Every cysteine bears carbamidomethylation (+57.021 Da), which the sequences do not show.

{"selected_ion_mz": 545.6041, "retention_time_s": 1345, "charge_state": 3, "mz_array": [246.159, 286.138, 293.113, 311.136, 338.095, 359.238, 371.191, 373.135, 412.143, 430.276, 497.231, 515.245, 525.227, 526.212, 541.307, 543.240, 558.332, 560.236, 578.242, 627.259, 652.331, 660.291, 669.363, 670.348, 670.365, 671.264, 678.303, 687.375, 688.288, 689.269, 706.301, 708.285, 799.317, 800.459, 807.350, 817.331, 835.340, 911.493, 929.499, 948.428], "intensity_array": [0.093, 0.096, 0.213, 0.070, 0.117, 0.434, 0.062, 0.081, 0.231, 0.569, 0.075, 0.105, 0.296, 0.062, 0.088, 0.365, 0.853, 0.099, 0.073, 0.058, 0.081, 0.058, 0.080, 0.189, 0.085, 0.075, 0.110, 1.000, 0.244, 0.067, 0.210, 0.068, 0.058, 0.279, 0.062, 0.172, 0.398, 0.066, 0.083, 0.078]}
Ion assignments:
246.159,y2
286.138,internal DGL
293.113,internal YE
359.238,y3
371.191,internal IEQ
373.135,b3
412.143,b4-H2O
430.276,y4
515.245,a5
525.227,b5-H2O
526.212,b5-NH3
541.307,y5-NH3
543.240,b5
558.332,y5
669.363,y6-H2O
670.348,y6-NH3
678.303,a6
687.375,y6
688.288,b6-H2O
689.269,b6-NH3
706.301,b6
800.459,y7
807.350,a7
817.331,b7-H2O
835.340,b7
911.493,y8-H2O
929.499,y8
948.428,b8
Sequence: EQDGLYEIEQALAR
Chance of being right: 99%
Alternatives: n/a
PTMs: none
Chemical formula: C70H111N19O26
Theoretical neutral mass: 1633.7948 Da
Precursor mass error: -2.6 ppm
Backbone bonds with an ion: 9 of 13
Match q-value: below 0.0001
Species: Akkermansia muciniphila
Observed mass: 1633.790 Da
Order not fixed by the main ion series: E1-D3, G4-L5, A13-R14

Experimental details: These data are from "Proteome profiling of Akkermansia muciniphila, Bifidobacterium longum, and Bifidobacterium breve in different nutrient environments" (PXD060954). Organism: Akkermansia muciniphila ATCC BAA-835. Sample details: strain: ATCC BAA-835; treatment: monoculture; medium: BHI base medium; material: cell pellet; time: 24 h. Digest: trypsin. Spectra from timsTOF Pro.